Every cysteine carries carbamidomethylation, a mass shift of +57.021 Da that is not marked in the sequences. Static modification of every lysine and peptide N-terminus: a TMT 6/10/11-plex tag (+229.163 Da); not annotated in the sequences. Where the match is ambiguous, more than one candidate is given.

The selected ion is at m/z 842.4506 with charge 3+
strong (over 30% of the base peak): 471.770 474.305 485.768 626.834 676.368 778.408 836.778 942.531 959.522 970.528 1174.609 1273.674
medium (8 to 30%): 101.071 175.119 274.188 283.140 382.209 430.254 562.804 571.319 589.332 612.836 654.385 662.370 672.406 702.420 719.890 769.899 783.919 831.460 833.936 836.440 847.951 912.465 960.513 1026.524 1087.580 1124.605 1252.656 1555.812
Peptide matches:
* RGAGTP(+15.99)GQPGQVSQQELDTVVR - 70%
Peak identities:
970.53  b8
1174.61  y10
626.83  b11^2
485.77  b8^2
474.31  y4
778.41  y14^2
676.37  b12^2
942.53  a8
1273.67  y11
836.78  parent-NH3^3
959.52  y8
283.14  internal-GQP
175.12  y1
831.46  y7
1555.81  y14
702.42  y6
589.33  y5
562.80  b10^2
719.89  b13^2
769.90  y14-NH3^2
1026.52  b18^2
1087.58  y9
101.07  imm. Q
571.32  y5-H2O
912.47  b16^2
783.92  b14^2
382.21  internal-PGQV
847.95  b15^2
672.41  b5
1124.61  b10
654.39  b5-H2O
1252.66  b11
274.19  y2
836.44  parent-H2O^3

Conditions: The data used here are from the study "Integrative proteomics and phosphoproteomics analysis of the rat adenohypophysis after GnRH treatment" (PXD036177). In terms of species, the sample is from Rattus norvegicus. Recorded for this sample: material: adenohypophysis; multiplexed conditions: negative control and GnRH (gonadorelin) treated. Proteins were proteolysed with trypsin. For these measurements the instrument was Q Exactive HF and fragmentation was done by HCD.